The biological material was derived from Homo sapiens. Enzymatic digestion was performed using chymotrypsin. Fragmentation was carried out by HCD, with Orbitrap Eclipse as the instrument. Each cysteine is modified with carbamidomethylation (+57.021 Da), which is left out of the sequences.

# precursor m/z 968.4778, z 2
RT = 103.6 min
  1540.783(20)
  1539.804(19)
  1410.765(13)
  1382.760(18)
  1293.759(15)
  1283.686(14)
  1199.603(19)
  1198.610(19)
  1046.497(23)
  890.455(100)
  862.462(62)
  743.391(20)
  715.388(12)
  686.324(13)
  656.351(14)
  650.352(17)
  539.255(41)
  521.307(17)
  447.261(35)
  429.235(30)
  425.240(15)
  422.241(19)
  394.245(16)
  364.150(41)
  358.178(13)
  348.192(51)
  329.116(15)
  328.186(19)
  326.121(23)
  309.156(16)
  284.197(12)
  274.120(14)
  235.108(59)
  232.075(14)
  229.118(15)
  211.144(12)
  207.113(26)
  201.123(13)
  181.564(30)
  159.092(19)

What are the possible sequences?
DLIRNMFPPNLVEACF
P(correct): 0.99

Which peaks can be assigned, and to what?
m/z 201.123: a2
m/z 229.118: b2
m/z 309.156: PPN internal
m/z 326.121: y2
m/z 422.241: PPNL internal
m/z 521.307: PPNLV internal
m/z 650.352: PPNLVE internal
m/z 656.351: b11++
m/z 743.391: b6
m/z 862.462: a7
m/z 890.455: b7
m/z 1046.497: y9
m/z 1198.610: b10
m/z 1199.603: b10 isotope
m/z 1382.760: a12
m/z 1410.765: b12
m/z 1539.804: b13

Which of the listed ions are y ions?
y2 and y9.

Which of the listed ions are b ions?
b2, b6, b7, b10, b11, b12 and b13.

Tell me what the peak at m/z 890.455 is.
The identity of the m/z 890.455 peak is b7: the first 7 residues (DLIRNMF), charge 1+.